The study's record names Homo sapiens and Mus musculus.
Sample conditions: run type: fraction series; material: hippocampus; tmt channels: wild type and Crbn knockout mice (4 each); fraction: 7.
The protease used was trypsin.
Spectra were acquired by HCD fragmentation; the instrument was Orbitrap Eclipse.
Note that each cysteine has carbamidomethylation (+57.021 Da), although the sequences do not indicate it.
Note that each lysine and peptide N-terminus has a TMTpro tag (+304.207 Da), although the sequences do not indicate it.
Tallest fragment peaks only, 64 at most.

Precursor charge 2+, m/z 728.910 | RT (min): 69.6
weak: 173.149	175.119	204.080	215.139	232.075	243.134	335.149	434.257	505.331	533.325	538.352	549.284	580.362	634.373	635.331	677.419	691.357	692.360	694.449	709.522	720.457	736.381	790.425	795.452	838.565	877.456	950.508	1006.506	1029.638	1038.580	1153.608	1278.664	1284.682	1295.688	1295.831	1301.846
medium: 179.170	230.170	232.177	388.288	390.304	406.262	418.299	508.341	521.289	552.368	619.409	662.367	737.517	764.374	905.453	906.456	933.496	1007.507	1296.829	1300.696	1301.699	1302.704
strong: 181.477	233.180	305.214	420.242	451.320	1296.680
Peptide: DLEQDTK
Conf.: 0.95
Molecular formula: C50[13C]14H107N11[15N]4O22; Bond coverage: 6 of 6; Source protein: Unconventional myosin-IXa (Myo9a, Q8C170); Protein's organism: Mus musculus; Precursor neutral mass: 1455.805 Da; Order not shown by the fragments: none
Fragment assignments:
305.214 intact tag
420.242 b1
451.320 y1
505.331 a2
533.325 b2
552.368 y2
634.373 a3
662.367 b3
790.425 b4
795.452 y4
877.456 a5
905.453 b5
1006.506 b6